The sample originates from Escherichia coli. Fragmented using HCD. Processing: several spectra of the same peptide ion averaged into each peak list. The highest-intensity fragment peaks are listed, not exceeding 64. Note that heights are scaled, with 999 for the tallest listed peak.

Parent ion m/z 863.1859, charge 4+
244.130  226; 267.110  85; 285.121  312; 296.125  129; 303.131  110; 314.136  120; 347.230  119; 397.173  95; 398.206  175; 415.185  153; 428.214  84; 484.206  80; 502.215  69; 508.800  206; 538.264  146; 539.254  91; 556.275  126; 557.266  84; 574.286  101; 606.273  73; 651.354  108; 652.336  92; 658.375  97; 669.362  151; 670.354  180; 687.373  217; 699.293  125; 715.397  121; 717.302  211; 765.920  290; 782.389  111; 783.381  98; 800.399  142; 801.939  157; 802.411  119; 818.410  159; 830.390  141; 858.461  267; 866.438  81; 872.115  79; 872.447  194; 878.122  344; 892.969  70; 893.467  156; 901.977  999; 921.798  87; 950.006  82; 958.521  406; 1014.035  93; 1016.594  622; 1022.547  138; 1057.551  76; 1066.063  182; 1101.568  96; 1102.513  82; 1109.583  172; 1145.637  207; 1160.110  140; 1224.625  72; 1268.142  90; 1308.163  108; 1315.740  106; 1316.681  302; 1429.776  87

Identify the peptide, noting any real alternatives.
NSTLSALMPSETSSQISNATNGIEPPRGYVSIK
Reliability: 0.99

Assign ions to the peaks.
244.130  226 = unassigned; 267.110  85 = unassigned; 285.121  312 = b3-H2O+; 296.125  129 = PSE-H2O internal; 303.131  110 = b3+; 314.136  120 = PSE internal; 347.230  119 = y3+; 397.173  95 = unassigned; 398.206  175 = b4-H2O+; 415.185  153 = PSET internal; 428.214  84 = unassigned; 484.206  80 = unassigned; 502.215  69 = PSETS internal; 508.800  206 = y9++; 538.264  146 = unassigned; 539.254  91 = unassigned; 556.275  126 = b6-H2O+; 557.266  84 = unassigned; 574.286  101 = b6+; 606.273  73 = unassigned; 651.354  108 = unassigned; 652.336  92 = unassigned; 658.375  97 = y12++; 669.362  151 = b7-H2O+; 670.354  180 = unassigned; 687.373  217 = b7+; 699.293  125 = unassigned; 715.397  121 = y13++; 717.302  211 = unassigned; 765.920  290 = y14++; 782.389  111 = unassigned; 783.381  98 = unassigned; 800.399  142 = b8-H2O+; 801.939  157 = unassigned; 802.411  119 = unassigned; 818.410  159 = b8+; 830.390  141 = unassigned; 858.461  267 = y16++; 866.438  81 = unassigned; 872.115  79 = unassigned; 872.447  194 = unassigned; 878.122  344 = y25+++; 892.969  70 = y17-H2O++; 893.467  156 = y17-NH3++; 901.977  999 = y17++; 921.798  87 = y26+++; 950.006  82 = y18-NH3++; 958.521  406 = y18++; 1014.035  93 = y19-NH3++; 1016.594  622 = y9+; 1022.547  138 = y19++; 1057.551  76 = y20-NH3++; 1066.063  182 = y20++; 1101.568  96 = unassigned; 1102.513  82 = unassigned; 1109.583  172 = y21++; 1145.637  207 = y10+; 1160.110  140 = y22++; 1224.625  72 = y23++; 1268.142  90 = y24++; 1308.163  108 = y25-NH3++; 1315.740  106 = y12+; 1316.681  302 = y25++; 1429.776  87 = y13+

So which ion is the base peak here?
The peak at m/z 901.977 is the ion y17++, which here means the last 17 residues (SNATNGIEPPRGYVSIK), charge 2+.

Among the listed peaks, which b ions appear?
b3, b6, b7 and b8.